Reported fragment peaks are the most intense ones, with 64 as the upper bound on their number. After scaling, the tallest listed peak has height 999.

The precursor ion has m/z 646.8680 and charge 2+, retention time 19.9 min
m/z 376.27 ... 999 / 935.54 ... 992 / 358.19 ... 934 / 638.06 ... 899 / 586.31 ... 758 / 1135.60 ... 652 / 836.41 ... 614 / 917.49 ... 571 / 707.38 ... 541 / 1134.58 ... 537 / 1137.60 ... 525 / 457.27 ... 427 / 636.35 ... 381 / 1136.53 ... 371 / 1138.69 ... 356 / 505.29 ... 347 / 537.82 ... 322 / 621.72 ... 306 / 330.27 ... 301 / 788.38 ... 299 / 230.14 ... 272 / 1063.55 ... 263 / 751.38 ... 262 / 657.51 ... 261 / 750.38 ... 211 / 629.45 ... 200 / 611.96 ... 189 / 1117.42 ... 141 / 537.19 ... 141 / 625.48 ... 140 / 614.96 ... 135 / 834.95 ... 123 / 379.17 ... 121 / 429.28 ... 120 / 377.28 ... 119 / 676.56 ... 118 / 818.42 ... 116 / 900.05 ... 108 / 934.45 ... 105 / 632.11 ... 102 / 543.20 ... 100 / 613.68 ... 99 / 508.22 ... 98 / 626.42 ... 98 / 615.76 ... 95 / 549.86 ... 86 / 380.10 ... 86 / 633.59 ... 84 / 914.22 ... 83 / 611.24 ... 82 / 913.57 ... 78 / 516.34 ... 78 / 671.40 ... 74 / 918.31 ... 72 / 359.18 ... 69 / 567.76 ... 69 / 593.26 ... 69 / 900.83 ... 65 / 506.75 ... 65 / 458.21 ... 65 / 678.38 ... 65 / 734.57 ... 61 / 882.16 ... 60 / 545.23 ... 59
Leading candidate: [TMT6plex]-QVEAMEK[TMT6plex], 0.99
Elemental formula: C50[13C]8H99N11[15N]2O17S; Calculated monoisotopic mass: 1291.7212 Da; Mass error: +0.2 ppm; Cleavages seen: 6 of 6; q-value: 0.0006; Measured neutral mass: 1291.721 Da
Assigned peaks: y1 at 376.27, y6 at 935.54, b1 at 358.19, prec-H2O++ at 638.06, b3 at 586.31, y5 at 836.41, b6 at 917.49, y4 at 707.38, b2 at 457.27, y3 at 636.35, y2 at 505.29, a1 at 330.27, b5 at 788.38, a2 at 429.28, y1 isotope at 377.28, y5-H2O at 818.42, b6 isotope at 918.31, b2 isotope at 458.21

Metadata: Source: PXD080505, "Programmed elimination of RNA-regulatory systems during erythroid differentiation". Organisms in this study: Homo sapiens and Mus musculus. The sample: material: sorted blood reticulocytes; method: TMT multiplexed, SPS-MS3 with FAIMS; fraction: BPRP fraction 12. Peptides were produced with trypsin as the protease. The spectra were recorded with CID fragmentation. Fragment m/z values are accurate only to about 0.5.